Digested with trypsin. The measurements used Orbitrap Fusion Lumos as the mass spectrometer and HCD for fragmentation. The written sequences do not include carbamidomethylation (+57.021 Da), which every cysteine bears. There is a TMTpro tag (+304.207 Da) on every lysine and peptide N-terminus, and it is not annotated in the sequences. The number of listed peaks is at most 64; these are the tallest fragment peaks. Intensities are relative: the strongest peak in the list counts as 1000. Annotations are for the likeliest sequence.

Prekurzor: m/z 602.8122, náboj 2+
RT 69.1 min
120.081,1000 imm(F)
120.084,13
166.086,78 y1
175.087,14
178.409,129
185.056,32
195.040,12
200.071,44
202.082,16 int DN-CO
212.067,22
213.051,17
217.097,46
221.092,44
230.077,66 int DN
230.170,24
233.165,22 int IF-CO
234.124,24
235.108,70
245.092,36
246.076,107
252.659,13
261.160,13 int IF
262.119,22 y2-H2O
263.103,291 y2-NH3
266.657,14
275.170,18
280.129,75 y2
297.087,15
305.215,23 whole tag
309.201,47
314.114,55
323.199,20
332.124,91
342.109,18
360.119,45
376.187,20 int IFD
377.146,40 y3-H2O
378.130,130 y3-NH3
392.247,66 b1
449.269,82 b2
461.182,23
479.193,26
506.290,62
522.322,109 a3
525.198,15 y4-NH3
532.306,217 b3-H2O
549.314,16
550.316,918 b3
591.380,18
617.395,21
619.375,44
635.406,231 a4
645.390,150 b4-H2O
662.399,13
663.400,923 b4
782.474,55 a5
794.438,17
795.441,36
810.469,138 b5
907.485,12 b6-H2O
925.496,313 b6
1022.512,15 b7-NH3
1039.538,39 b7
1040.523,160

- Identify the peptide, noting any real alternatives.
  SGTIFDNF
Confidence in the match: 99%
Other candidates: -

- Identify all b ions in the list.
  b1, b2, b3, b4, b5, b6 and b7.

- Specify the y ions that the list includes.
  y1 and y2.